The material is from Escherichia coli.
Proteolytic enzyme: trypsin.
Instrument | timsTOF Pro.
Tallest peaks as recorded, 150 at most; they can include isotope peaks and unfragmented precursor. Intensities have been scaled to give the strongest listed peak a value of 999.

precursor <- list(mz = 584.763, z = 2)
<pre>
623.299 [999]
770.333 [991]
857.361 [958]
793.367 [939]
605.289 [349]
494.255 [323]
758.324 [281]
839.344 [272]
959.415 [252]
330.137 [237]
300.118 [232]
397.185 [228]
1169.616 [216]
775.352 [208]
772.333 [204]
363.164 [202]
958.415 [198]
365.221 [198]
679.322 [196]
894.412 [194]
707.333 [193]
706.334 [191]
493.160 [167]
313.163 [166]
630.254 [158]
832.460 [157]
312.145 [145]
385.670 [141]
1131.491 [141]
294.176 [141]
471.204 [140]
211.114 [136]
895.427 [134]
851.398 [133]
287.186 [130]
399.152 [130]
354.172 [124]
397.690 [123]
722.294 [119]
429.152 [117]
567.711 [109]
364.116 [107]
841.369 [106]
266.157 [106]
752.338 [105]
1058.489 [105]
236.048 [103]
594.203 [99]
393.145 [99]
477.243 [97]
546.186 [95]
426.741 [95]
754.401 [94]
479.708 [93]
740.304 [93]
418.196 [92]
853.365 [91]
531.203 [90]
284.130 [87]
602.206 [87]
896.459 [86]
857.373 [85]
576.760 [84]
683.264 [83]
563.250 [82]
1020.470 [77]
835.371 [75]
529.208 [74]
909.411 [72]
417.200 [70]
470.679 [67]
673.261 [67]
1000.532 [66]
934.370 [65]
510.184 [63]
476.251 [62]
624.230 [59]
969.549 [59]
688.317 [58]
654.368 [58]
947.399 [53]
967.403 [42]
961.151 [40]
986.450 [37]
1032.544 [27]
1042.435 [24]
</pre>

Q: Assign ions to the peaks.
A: y2 294.176, y3 365.221, y4 494.255, y5 623.299, y6 770.333, y6^2+ 385.670, y7 857.373, y8 958.415, y8^2+ 479.708, y4-H2O 476.251, y4-NH3 477.243, y5-H2O 605.289, y6-CH4SO 706.334, y6-H2O 752.338, y7-CH4SO 793.367, y7-H2O 839.344, y8-CH4SO 894.412, y8-NH3^2+ 471.204, b7-CH4SO 740.304, int SM(ox)E 364.116

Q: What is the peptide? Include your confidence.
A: (pyro)-QVTSM(ox)EEAFK
Est. probability: 99%

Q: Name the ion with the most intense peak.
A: m/z 623.299 is due to y5, that is, the last 5 residues (EEAFK), charge 1+.

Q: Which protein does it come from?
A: Putative carbamoyltransferase YgeW (ygeW, Q8X6C0), residues 253 to 262; it is shared, with other genes numbering 1.

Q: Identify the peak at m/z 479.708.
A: m/z 479.708 is due to y8^2+, that is, the last 8 residues (TSMEEAFK), charge 2+.